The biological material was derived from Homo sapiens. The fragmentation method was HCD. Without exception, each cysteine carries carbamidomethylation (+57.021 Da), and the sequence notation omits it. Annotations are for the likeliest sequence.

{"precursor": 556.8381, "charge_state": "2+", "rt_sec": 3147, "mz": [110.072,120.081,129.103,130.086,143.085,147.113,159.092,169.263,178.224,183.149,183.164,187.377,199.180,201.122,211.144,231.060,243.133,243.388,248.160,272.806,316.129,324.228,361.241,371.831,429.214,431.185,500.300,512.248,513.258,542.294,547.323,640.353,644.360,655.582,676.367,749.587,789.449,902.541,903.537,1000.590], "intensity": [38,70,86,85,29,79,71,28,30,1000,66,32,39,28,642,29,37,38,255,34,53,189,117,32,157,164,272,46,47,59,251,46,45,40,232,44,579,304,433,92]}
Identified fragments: 183.149 a2 | 211.144 b2 | 789.449 y6 | 902.541 y7 | 500.300 y8 2+ | 248.160 y2 | 547.323 y4 | 676.367 y5 | 324.228 b3 | 429.214 int LEW | 361.241 y3 | 129.103 y1-H2O | 130.086 y1-NH3 | 147.113 y1 | 159.092 imm W | 542.294 int LLEW | 316.129 int EW | 243.133 int LE
Peptide matches:
1. LPLLEWLTK (0.99)
Monoisotopic mass: 1111.6641 Da
Mass error: -2.2 ppm
Intensity explained: 76%
Protein's organism: Homo sapiens
Neutral mass: 1111.662 Da
Order taken from the database: none